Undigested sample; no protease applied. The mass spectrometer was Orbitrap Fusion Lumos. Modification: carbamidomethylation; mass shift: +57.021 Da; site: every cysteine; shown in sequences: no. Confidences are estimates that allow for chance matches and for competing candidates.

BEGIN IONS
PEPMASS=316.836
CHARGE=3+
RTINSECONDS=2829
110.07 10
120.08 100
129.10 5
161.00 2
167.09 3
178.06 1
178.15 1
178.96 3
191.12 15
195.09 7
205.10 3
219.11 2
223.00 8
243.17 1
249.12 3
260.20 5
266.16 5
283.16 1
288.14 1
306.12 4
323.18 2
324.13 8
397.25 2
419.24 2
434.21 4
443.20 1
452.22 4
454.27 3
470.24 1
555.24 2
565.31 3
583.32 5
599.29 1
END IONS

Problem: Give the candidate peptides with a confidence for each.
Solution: FAFEGHKL - 99%

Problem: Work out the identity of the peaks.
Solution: 120.08 [imm(F)]; 191.12 [a2+]; 110.07 [imm(H)]; 324.13 [int. EGH]; 195.09 [int. GH]; 260.20 [y2+]; 266.16 [int. HK]; 583.32 [y5+]; 306.12 [int. EGH-H2O]; 452.22 [int. EGHK]; 454.27 [y4+]; 565.31 [y5-H2O+]; 167.09 [int. GH-CO]; 397.25 [y3+]; 323.18 [int. GHK]; 219.11 [b2+]; 283.16 [y5-H2O++]; 243.17 [y2-NH3+]

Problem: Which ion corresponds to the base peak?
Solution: m/z 120.08: imm(F), the immonium ion of phenylalanine.

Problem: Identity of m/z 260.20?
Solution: The identity of the m/z 260.20 peak is y2+: the last 2 residues (KL), charge 1+.

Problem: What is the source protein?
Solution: Vacuolar protein sorting-associated protein 11 homolog (VPS11, Q9H270, Homo sapiens), residues 267 to 274.